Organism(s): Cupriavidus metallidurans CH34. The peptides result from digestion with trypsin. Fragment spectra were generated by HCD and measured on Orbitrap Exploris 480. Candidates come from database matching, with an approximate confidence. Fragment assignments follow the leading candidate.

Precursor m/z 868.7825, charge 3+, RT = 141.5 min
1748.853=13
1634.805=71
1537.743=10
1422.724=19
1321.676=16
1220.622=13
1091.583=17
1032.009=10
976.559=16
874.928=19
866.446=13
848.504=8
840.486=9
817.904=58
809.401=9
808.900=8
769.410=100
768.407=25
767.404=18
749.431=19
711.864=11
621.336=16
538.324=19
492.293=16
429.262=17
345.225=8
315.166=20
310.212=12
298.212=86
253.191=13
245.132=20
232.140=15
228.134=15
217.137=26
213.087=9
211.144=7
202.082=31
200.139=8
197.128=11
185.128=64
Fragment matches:
ion	m/z
b3	298.21
y14	1634.81
b2	185.13
y14^2	817.90
int(SN)	202.08
int(LM-CO)	217.14
int(LM)	245.13
int(ISN)	315.17
y12	1422.72
y15^2	874.93
y6	749.43
y9	1091.58
y5	621.34
y8	976.56
y4	492.29
y11	1321.68
int(NL)	228.13
y2	232.14
y15	1748.85
y10	1220.62
y12^2	711.86
y13	1537.74
y18^2	1032.01
int(PD)	213.09
y14-NH3^2	809.40
y7	848.50
y3	345.23
y14-H2O^2	808.90
int(NL-CO)	200.14
ID: ALLMISNLNPDTTEDQVKEFLGR
Probability correct: 0.99
PTMs: none; Chemical formula: C113H186N30O38S; Calculated mass: 2603.3265 Da; Error: -0.3 ppm; Bonds covered: 17 of 22; Protein match: RNA-binding protein (Rmet_1700, Q1LMP5); Residues: 2-24; Protein's organism: Cupriavidus metallidurans